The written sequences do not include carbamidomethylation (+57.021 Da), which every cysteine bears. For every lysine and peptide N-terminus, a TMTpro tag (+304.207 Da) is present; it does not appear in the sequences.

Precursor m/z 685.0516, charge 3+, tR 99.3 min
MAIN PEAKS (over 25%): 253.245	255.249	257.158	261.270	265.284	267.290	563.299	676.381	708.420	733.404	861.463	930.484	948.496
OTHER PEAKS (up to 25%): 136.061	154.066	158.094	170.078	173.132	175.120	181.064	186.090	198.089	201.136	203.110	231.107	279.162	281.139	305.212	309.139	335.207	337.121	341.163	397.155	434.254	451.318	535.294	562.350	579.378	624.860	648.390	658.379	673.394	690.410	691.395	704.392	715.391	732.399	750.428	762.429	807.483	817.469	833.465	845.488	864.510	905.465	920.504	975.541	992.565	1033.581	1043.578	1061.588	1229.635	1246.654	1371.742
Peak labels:
m/z 451.318: y1
m/z 579.378: y2
m/z 708.420: y3
m/z 807.483: y4
m/z 864.510: y5
m/z 992.565: y6
m/z 434.254: b1
m/z 563.299: b2
m/z 676.381: b3
m/z 733.404: b4
m/z 861.463: b5
m/z 948.496: b6
m/z 1061.588: b7
m/z 1246.654: b9
m/z 562.350: y2-NH3
m/z 690.410: y3-H2O
m/z 691.395: y3-NH3
m/z 975.541: y6-NH3
m/z 658.379: b3-H2O
m/z 715.391: b4-H2O
m/z 930.484: b6-H2O
m/z 1043.578: b7-H2O
m/z 1229.635: b9-NH3
m/z 648.390: a3
m/z 833.465: a5
m/z 920.504: a6
m/z 1033.581: a7
m/z 305.212: intact tag
Best hit: EELGQSLQGVEQK [very high]
Matched intensity: 37%; Protein match: Cytoskeleton-associated protein 4 isoform X2 (Ckap4, A0A9J7F639); Precursor neutral mass: 2052.133 Da

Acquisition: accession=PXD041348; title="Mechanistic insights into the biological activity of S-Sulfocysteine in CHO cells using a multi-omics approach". Sample source (organism): Cricetulus griseus. Sample details: run type: fraction series; strain: CHO-K1 GS; material: cells; extract: tryptic peptides, high pH reversed-phase fraction; fraction: fraction 2. Enzymatic digestion was performed using trypsin. MS used: timsTOF Pro.